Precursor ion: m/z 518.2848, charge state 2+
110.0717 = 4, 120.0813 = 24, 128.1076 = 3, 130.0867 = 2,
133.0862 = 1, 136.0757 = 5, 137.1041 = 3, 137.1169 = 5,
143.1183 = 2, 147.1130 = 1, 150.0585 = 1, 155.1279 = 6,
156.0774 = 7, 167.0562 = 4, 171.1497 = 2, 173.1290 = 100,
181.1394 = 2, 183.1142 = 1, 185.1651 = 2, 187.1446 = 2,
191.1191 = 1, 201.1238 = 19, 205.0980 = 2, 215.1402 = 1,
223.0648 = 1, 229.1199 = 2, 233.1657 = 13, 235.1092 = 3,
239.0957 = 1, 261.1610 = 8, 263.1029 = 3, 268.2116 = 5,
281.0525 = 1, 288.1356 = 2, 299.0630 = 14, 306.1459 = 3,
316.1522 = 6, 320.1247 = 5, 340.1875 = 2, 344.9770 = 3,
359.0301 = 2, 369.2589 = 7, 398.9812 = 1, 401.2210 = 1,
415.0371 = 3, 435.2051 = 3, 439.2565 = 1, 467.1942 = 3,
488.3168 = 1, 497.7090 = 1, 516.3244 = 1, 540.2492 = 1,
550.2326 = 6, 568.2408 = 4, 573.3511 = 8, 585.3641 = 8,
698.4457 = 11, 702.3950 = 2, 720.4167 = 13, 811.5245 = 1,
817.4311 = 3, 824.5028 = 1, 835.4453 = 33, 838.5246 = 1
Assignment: SLDFGFTIK(+8)
Certainty: confident, 99%
Could also be: n/a
Mods: a heavy SILAC label on K9
Chemical formula: C43[13C]6H74N8[15N]2O14
Precursor mass error: +2.2 ppm
Species: Homo sapiens
Residues whose order the peaks leave open: S1-L2
Assigned peaks: 173.1290 -> a2, 835.4453 -> y7, 120.0813 -> imm(F), 201.1238 -> b2, 720.4167 -> y6, 573.3511 -> y5, 369.2589 -> y3, 316.1522 -> b3, 155.1279 -> y1, 137.1169 -> y1-H2O, 268.2116 -> y2, 320.1247 -> internal DFG, 235.1092 -> internal DF-CO, 306.1459 -> internal GFT, 263.1029 -> internal DF, 467.1942 -> internal DFGF, 817.4311 -> y7-H2O, 229.1199 -> internal LD, 187.1446 -> internal TI-CO, 288.1356 -> internal GFT-H2O, 205.0980 -> internal FG, 183.1142 -> b2-H2O, 215.1402 -> internal TI, 516.3244 -> y4

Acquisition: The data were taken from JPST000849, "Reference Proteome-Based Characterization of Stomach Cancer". The biological material was derived from Homo sapiens. Sample details: strain: SNU-16; material: cells; health: stomach cancer; fraction: fraction 6. The proteins were cleaved with trypsin. Mass spectrometer Q Exactive, fragmentation HCD.